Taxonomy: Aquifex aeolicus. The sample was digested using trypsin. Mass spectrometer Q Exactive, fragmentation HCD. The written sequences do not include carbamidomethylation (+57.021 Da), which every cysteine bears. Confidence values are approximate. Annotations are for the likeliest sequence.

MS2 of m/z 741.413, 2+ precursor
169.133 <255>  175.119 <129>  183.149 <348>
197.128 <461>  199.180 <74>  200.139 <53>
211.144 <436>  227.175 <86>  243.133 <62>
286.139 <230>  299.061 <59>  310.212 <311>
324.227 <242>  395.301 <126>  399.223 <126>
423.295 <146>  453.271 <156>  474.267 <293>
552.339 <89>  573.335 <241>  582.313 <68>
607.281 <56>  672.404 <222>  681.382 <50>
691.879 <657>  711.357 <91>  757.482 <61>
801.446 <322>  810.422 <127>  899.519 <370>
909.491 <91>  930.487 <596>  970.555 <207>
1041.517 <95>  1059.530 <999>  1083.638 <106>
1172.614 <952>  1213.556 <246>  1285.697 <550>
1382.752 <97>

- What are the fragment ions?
  - a2, 169.13
- y1, 175.12
- int(PL-CO), 183.15
- b2, 197.13
- int(LL-CO), 199.18
- int(PL), 211.14
- int(LL), 227.18
- int(LE), 243.13
- b3, 310.21
- int(PLL), 324.23
- a4, 395.30
- int(VGLE), 399.22
- b4, 423.30
- int(PLLE), 453.27
- y4, 474.27
- b5, 552.34
- y5, 573.34
- int(PLLEE), 582.31
- y6, 672.40
- b6, 681.38
- y12^2, 691.88
- int(PLLEEE), 711.36
- y7, 801.45
- b7, 810.42
- b8, 909.49
- y8, 930.49
- y9-H2O, 1041.52
- y9, 1059.53
- y10, 1172.61
- y11, 1285.70
- y12, 1382.75

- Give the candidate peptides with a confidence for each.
  VPLLEEEVVGLER
Chance of being right: 0.99
Lower-ranked matches: none

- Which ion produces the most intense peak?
  The ion y9 gives the peak at m/z 1059.530; it corresponds to the last 9 residues (EEEVVGLER), charge 1+.

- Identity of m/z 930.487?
  The peak at m/z 930.487 comes from y8, that is, the last 8 residues (EEVVGLER), charge 1+.

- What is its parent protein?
  Putative arsenical pump-driving ATPase 1 (arsA1, O66908), residues 291 to 303.

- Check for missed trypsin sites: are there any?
  Missed cleavages: none.